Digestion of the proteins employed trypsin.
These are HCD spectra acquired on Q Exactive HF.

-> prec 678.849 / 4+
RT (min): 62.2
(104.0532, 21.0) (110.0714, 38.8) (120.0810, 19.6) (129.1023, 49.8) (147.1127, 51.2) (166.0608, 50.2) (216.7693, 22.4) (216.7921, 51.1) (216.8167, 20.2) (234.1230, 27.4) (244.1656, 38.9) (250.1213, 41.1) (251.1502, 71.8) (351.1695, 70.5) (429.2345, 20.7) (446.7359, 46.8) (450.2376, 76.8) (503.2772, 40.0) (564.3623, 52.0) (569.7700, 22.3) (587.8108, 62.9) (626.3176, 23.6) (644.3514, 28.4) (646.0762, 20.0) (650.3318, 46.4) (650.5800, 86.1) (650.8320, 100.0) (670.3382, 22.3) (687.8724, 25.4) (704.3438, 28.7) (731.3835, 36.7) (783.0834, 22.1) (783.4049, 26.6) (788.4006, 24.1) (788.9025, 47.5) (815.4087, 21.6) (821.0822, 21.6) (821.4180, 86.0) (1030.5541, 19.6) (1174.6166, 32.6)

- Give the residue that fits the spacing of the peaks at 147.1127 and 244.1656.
  It works out to 97.0529, which fits proline (P) (residue mass 97.0528).

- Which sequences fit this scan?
  1. IHDLREQLMN[+0.9840]SSLGSGTASLRSNPK	0.98

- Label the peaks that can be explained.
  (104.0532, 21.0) [imm(M)] (110.0714, 38.8) [imm(H)] (120.0810, 19.6) [n/a] (129.1023, 49.8) [y1-H2O] (147.1127, 51.2) [y1] (166.0608, 50.2) [n/a] (216.7693, 22.4) [n/a] (216.7921, 51.1) [n/a] (216.8167, 20.2) [n/a] (234.1230, 27.4) [n/a] (244.1656, 38.9) [y2] (250.1213, 41.1) [n/a] (251.1502, 71.8) [b2] (351.1695, 70.5) [n/a] (429.2345, 20.7) [n/a] (446.7359, 46.8) [b7++] (450.2376, 76.8) [n/a] (503.2772, 40.0) [b8++] (564.3623, 52.0) [n/a] (569.7700, 22.3) [n/a] (587.8108, 62.9) [y12++] (626.3176, 23.6) [b10++] (644.3514, 28.4) [y13++] (646.0762, 20.0) [n/a] (650.3318, 46.4) [y19+++] (650.5800, 86.1) [y24++++] (650.8320, 100.0) [y24++++ M+1] (670.3382, 22.3) [n/a] (687.8724, 25.4) [y14++] (704.3438, 28.7) [b12-H2O++] (731.3835, 36.7) [y15++] (783.0834, 22.1) [y22+++] (783.4049, 26.6) [n/a] (788.4006, 24.1) [n/a] (788.9025, 47.5) [y16++] (815.4087, 21.6) [n/a] (821.0822, 21.6) [n/a] (821.4180, 86.0) [y23+++] (1030.5541, 19.6) [y10] (1174.6166, 32.6) [y12]